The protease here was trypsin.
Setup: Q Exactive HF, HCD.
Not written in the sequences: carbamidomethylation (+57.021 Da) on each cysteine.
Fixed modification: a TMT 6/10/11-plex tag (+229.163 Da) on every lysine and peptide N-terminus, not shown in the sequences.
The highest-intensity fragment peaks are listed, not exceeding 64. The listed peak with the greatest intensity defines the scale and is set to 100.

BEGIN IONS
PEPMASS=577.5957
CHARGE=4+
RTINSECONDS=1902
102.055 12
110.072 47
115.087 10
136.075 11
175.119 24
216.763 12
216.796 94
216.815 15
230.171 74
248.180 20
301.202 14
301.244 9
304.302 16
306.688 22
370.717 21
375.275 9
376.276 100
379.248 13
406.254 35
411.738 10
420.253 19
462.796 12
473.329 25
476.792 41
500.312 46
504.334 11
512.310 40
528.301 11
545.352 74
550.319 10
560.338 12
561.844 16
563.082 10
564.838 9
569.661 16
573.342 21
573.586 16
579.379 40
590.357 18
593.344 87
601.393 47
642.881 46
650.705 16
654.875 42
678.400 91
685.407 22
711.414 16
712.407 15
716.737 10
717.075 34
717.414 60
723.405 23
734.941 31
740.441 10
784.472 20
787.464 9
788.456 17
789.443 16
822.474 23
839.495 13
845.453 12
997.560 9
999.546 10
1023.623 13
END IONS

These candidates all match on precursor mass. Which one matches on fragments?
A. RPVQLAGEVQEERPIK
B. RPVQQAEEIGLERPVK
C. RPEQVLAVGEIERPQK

Best fit: C

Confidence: very strong, 99%
What each peak is: imm E at 102.055, cleaved tag at 230.171, y3++ at 301.202, b3++ at 306.688, b4++ at 370.717, y1+ at 376.276, y4++ at 379.248, b5-NH3++ at 411.738, b5++ at 420.253, b6++ at 476.792, y6++ at 500.312, y2+ at 504.334, b7++ at 512.310, b8++ at 561.844, y7++ at 564.838, b13+++ at 569.661, prec-NH3++++ at 573.342, b9++ at 590.357, y8++ at 593.344, y3+ at 601.393, y9++ at 642.881, b10++ at 654.875, y10++ at 678.400, b11++ at 711.414, b4-NH3+ at 723.405, y11++ at 734.941, y12++ at 784.472, b5-NH3+ at 822.474, b5+ at 839.495, b7+ at 1023.623